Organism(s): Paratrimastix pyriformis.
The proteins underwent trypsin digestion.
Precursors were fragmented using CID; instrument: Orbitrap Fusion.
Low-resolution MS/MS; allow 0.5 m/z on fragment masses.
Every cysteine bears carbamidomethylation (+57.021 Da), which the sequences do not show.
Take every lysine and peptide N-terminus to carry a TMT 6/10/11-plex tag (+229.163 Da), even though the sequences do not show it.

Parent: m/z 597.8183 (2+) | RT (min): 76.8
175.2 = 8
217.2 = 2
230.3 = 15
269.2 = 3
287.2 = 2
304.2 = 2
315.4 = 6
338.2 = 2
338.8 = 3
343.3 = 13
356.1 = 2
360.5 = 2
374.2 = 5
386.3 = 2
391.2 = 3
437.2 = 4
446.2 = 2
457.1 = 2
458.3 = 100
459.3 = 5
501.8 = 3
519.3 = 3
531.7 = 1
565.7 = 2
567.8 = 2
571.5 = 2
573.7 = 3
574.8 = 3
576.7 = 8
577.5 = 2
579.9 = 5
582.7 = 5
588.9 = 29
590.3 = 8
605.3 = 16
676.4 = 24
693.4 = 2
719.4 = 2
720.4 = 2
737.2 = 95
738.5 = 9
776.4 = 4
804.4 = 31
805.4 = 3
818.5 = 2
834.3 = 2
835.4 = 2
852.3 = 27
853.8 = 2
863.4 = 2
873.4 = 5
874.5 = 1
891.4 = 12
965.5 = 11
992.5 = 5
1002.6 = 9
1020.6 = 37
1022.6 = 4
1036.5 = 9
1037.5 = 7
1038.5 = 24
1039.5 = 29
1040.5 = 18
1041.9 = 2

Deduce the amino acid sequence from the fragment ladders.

Neutral precursor mass: 1193.622 Da, from m/z 597.8183 at charge 2+.

y ions read from the C-terminal end; the starting point is water plus a proton (19.018):
y1 175.2: +156.2 = R
y3 391.2: +216.0 = a gap that may be D + T, or E + S (this step gives no order)
y4 519.3: +128.1 = Q
y5 590.3: +71.0 = A
y6 737.2: +146.9 = F
y7 852.3: +115.1 = D
What is left from the last y ion to MH+: 342.3 = L/I with the terminal +229.16

b series from the N-terminal end, starting value H+ (1.007):
b1 343.3: +342.3 = L/I with the terminal +229.16
b2 458.3: +115.0 = D
b3 605.3: +147.0 = F
b4 676.4: +71.1 = A
b5 804.4: +128.0 = Q
b6 891.4: +87.0 = S
b7 1020.6: +129.2 = E
From the final b ion to the full peptide (MH+, water subtracted): 156.0 = R

The peptide comes out as LDFAQSER, calculated mass 1193.624 Da. These steps cannot tell L from I.

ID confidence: 99%
Ions assigned: 175.2: y1, 315.4: a1, 343.3: b1, 374.2: y3-NH3, 391.2: y3, 458.3: b2, 459.3: b2 isotope, 519.3: y4, 588.9: prec-H2O++, 590.3: y5, 605.3: b3, 676.4: b4, 719.4: y6-H2O, 737.2: y6, 776.4: a5, 804.4: b5, 805.4: b5 isotope, 835.4: y7-NH3, 852.3: y7, 873.4: b6-H2O, 891.4: b6, 992.5: a7, 1002.6: b7-H2O, 1020.6: b7